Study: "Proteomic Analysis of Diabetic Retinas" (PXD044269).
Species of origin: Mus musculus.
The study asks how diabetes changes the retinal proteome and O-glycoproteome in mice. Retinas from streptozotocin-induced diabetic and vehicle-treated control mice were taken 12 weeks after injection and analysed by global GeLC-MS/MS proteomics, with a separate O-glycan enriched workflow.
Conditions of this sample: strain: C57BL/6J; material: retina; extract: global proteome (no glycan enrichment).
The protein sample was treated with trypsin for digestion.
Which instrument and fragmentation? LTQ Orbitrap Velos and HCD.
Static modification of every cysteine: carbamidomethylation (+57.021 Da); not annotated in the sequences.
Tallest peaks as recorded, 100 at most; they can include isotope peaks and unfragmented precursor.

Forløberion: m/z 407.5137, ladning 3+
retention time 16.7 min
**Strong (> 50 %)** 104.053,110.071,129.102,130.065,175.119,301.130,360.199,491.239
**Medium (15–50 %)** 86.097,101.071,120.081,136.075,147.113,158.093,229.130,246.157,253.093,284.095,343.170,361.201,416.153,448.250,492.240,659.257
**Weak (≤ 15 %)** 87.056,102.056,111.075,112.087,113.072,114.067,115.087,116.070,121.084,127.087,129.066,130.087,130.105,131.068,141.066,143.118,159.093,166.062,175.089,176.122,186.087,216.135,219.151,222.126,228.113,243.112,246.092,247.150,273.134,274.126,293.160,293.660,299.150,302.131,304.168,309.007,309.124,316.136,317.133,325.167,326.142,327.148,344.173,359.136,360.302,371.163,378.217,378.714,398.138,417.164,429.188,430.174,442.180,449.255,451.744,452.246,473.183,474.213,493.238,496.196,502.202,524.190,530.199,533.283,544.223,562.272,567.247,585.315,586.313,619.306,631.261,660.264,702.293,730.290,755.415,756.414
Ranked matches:
1) YHDWGAMNAR: very high
Elemental formula: C53H73N17O15S; Theoretical neutral mass: 1219.5193 Da; Residues the ladder does not order: Y1-H2
Identified fragments: 175.119 = y1, 246.157 = y2, 360.199 = y3, 491.239 = y4, 562.272 = y5, 619.306 = y6, 301.130 = b2, 416.153 = b3, 659.257 = b5, 730.290 = b6, 158.093 = y1-NH3, 229.130 = y2-NH3, 343.170 = y3-NH3, 474.213 = y4-NH3, 398.138 = b3-H2O, 273.134 = a2, 631.261 = a5, 101.071 = internal GA-CO, 129.066 = internal GA, 186.087 = internal NA, 246.092 = internal MN, 253.093 = internal HD, 359.136 = internal DWG, 430.174 = internal DWGA, 496.196 = internal HDWG, 87.056 = imm. N, 104.053 = imm. M, 110.071 = imm. H, 112.087 = imm. R-NH3, 136.075 = imm. Y, 159.093 = imm. W, 111.075 = imm. H isotope, 176.122 = y1 isotope, 302.131 = b2 isotope, 344.173 = y3-NH3 isotope, 361.201 = y3 isotope, 492.240 = y4 isotope, 493.238 = y4 2nd isotope, 660.264 = b5 isotope